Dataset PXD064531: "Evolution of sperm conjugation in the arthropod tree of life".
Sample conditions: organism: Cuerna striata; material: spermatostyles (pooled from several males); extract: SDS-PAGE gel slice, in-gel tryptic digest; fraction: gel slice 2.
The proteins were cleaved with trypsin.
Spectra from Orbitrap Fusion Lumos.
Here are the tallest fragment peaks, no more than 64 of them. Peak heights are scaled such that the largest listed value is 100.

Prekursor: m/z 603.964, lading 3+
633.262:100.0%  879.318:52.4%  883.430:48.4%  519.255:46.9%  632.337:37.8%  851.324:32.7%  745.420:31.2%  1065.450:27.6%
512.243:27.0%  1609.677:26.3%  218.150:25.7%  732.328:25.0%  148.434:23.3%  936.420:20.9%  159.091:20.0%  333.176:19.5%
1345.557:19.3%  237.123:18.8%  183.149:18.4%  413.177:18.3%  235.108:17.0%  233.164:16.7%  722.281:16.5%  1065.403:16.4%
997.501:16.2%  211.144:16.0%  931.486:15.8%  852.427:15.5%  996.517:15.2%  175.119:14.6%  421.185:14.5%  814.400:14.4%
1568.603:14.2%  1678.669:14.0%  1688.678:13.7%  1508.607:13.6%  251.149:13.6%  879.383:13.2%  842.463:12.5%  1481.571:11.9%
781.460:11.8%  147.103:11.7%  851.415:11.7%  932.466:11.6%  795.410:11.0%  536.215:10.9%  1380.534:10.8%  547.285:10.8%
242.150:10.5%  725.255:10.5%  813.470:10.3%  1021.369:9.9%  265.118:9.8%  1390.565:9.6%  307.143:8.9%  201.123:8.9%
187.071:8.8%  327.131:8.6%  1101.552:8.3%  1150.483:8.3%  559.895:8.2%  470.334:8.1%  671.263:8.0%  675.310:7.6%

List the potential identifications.
TSSHVYGFGELLWDAK
Assignment confidence: very high, 99%

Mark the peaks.
imm(W) (159.091) | y2-NH3 (201.123) | y2 (218.150) | y3 (333.176) | b4 (413.177) | b5 (512.243) | y4 (519.255) | y5 (632.337) | b6 (675.310) | b7 (732.328) | y6 (745.420) | y8 (931.486) | b9 (936.420)